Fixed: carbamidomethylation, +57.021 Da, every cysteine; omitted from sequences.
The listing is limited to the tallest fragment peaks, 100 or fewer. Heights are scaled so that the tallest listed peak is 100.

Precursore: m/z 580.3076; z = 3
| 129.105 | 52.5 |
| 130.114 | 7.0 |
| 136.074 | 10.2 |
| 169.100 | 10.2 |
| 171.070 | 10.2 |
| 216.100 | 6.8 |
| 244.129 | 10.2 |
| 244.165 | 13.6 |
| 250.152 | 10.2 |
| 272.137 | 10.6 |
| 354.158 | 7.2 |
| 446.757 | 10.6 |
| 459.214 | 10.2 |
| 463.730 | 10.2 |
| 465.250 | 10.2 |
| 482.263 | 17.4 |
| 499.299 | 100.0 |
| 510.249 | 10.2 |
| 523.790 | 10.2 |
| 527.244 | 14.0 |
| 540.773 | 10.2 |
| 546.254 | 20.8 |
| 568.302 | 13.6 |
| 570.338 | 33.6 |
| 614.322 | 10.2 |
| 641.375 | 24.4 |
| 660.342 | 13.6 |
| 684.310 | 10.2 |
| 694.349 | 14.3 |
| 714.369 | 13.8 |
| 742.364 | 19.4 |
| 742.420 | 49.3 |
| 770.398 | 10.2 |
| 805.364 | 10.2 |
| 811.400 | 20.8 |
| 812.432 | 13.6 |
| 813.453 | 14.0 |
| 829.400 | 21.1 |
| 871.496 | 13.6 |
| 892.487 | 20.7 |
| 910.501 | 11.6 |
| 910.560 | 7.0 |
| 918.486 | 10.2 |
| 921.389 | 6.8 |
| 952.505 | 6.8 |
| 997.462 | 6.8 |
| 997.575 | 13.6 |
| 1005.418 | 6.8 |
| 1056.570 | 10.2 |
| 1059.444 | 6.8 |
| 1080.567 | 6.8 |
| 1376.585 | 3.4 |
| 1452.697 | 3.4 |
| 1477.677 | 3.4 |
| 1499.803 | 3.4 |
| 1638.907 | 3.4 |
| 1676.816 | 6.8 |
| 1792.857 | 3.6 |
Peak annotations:
b2	216.100
DK internal	244.129
y4(2+)	250.152
y2-17	272.137
y9-18(2+)	446.757
b4	459.214
b9(2+)	463.730
y4-17	482.263
y4	499.299
b11-18(2+)	540.773
b5	546.254
y5	570.338
y6	641.375
b14-18(2+)	660.342
b7	742.364
y7	742.420
b8-18	811.400
y8	813.453
b8	829.400
y9-18	892.487
y9	910.501
Call: SQDKSPVSPATAAPLNR, probability 99%
PTMs: none
Calculated mass: 1737.9010 Da
Matched intensity: 54%
Order taken from the database: S1-Q2, D3-K4, P6-V7, P14-R17

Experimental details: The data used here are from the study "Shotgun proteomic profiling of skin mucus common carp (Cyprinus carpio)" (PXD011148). Source organism: Cyprinus carpio. Sample conditions: material: skin mucus; treatment: Ichthyophthirius multifiliis exposure by cohabitation; time: 9 days post-exposure; group: exposed 9 days. The enzyme used for digestion was trypsin. The experiment used TripleTOF 5600 as its mass spectrometer.